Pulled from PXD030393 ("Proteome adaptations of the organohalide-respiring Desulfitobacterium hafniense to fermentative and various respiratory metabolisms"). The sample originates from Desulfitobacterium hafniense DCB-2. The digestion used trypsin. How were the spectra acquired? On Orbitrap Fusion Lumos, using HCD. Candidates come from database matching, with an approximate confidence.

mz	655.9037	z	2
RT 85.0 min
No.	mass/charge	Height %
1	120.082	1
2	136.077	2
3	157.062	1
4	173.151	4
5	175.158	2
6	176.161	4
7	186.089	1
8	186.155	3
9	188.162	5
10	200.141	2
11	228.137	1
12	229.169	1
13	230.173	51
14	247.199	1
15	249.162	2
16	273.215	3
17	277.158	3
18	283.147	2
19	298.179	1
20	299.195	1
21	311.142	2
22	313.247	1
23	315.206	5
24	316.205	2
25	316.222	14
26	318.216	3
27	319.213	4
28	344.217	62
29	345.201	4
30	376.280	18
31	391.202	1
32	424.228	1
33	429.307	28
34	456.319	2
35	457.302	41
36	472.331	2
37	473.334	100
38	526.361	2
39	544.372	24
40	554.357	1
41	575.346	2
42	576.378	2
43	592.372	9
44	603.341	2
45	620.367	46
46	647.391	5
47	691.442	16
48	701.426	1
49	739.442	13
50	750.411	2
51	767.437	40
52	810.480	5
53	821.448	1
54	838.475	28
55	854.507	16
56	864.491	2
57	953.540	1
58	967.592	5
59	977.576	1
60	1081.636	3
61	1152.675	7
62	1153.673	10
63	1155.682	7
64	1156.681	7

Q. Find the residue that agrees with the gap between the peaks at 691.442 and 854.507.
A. A residue mass of 163.063, that of tyrosine (Y), matches the observed gap of 163.065.

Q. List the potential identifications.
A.
1. [TMT6plex]-NIYFAPK[TMT6plex] | 99%

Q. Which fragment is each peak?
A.
120.082,immonium F
136.077,immonium Y
230.173,intact tag
249.162,internal IY-CO
277.158,internal IY
283.147,internal YF-CO
311.142,internal YF
316.222,a1+
344.217,b1+
376.280,y1+
424.228,internal IYF
429.307,a2+
457.302,b2+
473.334,y2+
526.361,y3-H2O+
544.372,y3+
592.372,a3+
603.341,b3-NH3+
620.367,b3+
647.391,precursor-NH3++
691.442,y4+
739.442,a4+
750.411,b4-NH3+
767.437,b4+
810.480,a5+
821.448,b5-NH3+
838.475,b5+
854.507,y5+
967.592,y6+

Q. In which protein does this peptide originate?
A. Putative cell wall binding repeat 2-containing protein (Dhaf_4483, B8FWI6), residues 1066 to 1072.

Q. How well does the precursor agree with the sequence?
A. Theoretical m/z = 655.8973, thus error = +9.8 ppm.

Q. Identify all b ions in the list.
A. b1, b2, b3, b4 and b5.

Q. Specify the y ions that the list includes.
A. y1, y2, y3, y4, y5 and y6.